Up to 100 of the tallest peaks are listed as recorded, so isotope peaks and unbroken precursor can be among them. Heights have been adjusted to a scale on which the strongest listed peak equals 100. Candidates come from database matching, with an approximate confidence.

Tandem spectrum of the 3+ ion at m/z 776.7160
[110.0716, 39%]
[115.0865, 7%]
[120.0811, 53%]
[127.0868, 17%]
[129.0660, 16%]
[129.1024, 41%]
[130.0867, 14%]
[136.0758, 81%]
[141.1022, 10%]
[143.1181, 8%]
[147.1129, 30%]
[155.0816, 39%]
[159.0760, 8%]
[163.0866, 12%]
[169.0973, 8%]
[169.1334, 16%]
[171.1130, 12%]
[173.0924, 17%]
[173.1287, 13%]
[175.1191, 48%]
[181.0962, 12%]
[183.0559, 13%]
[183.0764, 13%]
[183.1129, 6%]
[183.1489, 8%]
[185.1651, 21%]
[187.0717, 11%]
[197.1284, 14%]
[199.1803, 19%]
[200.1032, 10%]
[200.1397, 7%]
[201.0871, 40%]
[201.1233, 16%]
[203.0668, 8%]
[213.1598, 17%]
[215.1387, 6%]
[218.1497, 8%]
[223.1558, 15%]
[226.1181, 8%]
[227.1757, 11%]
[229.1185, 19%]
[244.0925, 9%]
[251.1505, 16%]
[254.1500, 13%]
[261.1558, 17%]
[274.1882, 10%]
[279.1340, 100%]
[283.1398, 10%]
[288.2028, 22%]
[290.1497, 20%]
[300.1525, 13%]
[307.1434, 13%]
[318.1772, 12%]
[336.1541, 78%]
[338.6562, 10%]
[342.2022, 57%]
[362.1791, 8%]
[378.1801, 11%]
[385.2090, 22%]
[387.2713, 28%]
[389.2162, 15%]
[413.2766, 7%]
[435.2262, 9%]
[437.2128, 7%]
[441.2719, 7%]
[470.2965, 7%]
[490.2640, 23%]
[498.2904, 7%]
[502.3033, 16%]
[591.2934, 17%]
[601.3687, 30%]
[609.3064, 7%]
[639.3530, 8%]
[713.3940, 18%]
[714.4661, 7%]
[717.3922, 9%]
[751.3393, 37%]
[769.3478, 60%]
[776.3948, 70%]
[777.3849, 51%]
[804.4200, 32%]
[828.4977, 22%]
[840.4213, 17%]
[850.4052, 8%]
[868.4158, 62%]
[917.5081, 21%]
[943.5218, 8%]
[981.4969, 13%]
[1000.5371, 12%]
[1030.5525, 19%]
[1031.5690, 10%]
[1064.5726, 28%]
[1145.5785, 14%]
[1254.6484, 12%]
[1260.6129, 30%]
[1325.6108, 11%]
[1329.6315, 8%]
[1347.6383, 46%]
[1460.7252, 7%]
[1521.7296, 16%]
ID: HIEGSSTGVLSN(deam)DSDNIVDLVR (prob. 0.99)
Modifications: deamidation on N12; Formula: C96H158N28O39; Monoisotopic mass: 2327.1241 Da; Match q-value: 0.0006; Measured neutral mass: 2327.126 Da
Peaks accounted for:
m/z 175.12: y1
m/z 274.19: y2
m/z 387.27: y3
m/z 502.30: y4
m/z 601.37: y5
m/z 828.50: y7
m/z 943.52: y8
m/z 1030.55: y9
m/z 1145.58: y10
m/z 1260.61: y11
m/z 1347.64: y12
m/z 1460.73: y13
m/z 251.15: b2
m/z 437.21: b4
m/z 769.35: b8
m/z 868.42: b9
m/z 981.50: b10
m/z 1329.63: y12-H2O
m/z 362.18: b3-H2O
m/z 751.34: b8-H2O
m/z 850.41: b9-H2O
m/z 223.16: a2
m/z 840.42: a9
m/z 441.27: internal IVDL
m/z 110.07: imm(H)

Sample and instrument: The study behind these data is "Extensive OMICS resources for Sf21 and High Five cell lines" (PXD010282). The study's record names Spodoptera frugiperda and Trichoplusia ni. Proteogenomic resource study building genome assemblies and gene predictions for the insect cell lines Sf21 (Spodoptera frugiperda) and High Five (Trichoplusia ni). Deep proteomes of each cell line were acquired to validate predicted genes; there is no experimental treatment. Sample conditions: strain: Sf21; material: cells; extract: tryptic peptides, high pH reversed-phase prefractionated; method: MaxQuant Andromeda peak list, HCD FTMS. The digest was prepared with trypsin. Fragment m/z values are singly charged equivalents where a charge could be assigned, and as recorded otherwise.